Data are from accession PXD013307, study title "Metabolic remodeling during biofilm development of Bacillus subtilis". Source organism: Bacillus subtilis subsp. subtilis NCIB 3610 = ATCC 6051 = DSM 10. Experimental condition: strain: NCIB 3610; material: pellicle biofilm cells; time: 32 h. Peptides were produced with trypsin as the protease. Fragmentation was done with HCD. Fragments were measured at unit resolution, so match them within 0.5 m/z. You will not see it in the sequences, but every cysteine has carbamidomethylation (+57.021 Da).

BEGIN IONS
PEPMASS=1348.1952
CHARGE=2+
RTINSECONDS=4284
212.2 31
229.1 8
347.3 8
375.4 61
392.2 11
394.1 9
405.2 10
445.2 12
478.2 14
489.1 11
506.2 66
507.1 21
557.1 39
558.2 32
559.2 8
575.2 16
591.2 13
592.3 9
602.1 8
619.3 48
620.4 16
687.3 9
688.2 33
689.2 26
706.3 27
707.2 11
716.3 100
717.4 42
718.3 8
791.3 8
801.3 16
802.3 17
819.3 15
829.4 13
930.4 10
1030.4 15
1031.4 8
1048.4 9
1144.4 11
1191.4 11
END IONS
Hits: {"SLPNYMIPAYIIEMETLPLTSNGK": "fairly high, 90%"}
Chemical formula: C122H195N27O37S2
Share of listed intensity explained: 64%
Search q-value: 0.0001
Order taken from the database: S1-Y5, P8-E15, S21-K24
Assigned peaks: 405.2 is y4, 506.2 is y5, 619.3 is y6, 716.3 is y7, 829.4 is y8, 930.4 is y9, 575.2 is b5, 706.3 is b6, 819.3 is b7, 489.1 is y5-NH3, 602.1 is y6-NH3, 394.1 is b4-H2O, 557.1 is b5-H2O, 688.2 is b6-H2O, 801.3 is b7-H2O, 802.3 is b7-NH3, 791.3 is a7, 507.1 is y5 isotope, 620.4 is y6 isotope, 707.2 is b6 isotope, 717.4 is y7 isotope